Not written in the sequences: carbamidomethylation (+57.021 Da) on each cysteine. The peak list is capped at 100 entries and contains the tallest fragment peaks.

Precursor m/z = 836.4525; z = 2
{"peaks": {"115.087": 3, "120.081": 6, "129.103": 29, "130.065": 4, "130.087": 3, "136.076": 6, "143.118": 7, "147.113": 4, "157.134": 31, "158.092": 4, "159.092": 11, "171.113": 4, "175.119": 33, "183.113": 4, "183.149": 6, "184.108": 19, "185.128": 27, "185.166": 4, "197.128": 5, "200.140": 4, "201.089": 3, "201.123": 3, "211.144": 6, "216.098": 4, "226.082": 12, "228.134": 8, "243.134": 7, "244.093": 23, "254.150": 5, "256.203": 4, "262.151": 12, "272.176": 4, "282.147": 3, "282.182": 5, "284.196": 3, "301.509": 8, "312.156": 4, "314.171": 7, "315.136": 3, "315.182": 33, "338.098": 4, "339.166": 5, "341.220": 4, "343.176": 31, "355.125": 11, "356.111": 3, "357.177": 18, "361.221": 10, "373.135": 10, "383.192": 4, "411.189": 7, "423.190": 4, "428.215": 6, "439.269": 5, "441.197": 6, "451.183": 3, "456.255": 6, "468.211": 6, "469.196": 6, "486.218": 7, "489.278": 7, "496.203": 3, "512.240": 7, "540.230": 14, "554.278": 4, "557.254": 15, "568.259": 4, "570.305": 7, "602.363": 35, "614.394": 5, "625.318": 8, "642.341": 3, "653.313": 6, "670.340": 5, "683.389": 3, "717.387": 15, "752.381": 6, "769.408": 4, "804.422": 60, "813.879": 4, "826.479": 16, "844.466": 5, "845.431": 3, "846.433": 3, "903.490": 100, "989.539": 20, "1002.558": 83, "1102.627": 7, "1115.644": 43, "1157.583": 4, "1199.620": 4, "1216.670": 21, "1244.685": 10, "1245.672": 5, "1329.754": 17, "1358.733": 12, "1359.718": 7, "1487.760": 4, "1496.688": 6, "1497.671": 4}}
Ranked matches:
* ALENELVVSDLQVSR	secure, 99%
Calculated monoisotopic mass: 1670.8839 Da; Precursor error: +3.9 ppm; Bonds covered: 13 of 14; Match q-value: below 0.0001; From protein: FHA domain-containing protein (OGH68_07845, A0ABY6I339); Position in protein: 203-217; Organism: Streptomyces peucetius
Matched peaks: 157.134 = a2+; 158.092 = y1-NH3+; 175.119 = y1+; 185.128 = b2+; 200.140 = internal-QV-CO; 216.098 = internal-EN-CO; 226.082 = internal-EN-H2O; 228.134 = internal-QV; 243.134 = internal-LE; 244.093 = internal-EN; 262.151 = y2+; 314.171 = b3+; 339.166 = internal-LEN-H2O; 341.220 = internal-LQV; 355.125 = internal-ENE-H2O; 357.177 = internal-LEN; 361.221 = y3+; 373.135 = internal-ENE; 411.189 = b4-NH3+; 428.215 = b4+; 486.218 = internal-LENE; 489.278 = y4+; 540.230 = b5-NH3+; 557.254 = b5+; 602.363 = y5+; 642.341 = a6+; 653.313 = b6-NH3+; 670.340 = b6+; 717.387 = y6+; 752.381 = b7-NH3+; 769.408 = b7+; 804.422 = y7+; 903.490 = y8+; 1002.558 = y9+; 1115.644 = y10+; 1244.685 = y11+; 1358.733 = y12+; 1487.760 = y13+

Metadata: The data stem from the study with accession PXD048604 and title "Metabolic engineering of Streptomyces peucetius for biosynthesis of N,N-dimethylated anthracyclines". Derived from Streptomyces peucetius subsp. caesius. Digest: trypsin. Data were collected with HCD fragmentation on Q Exactive HF.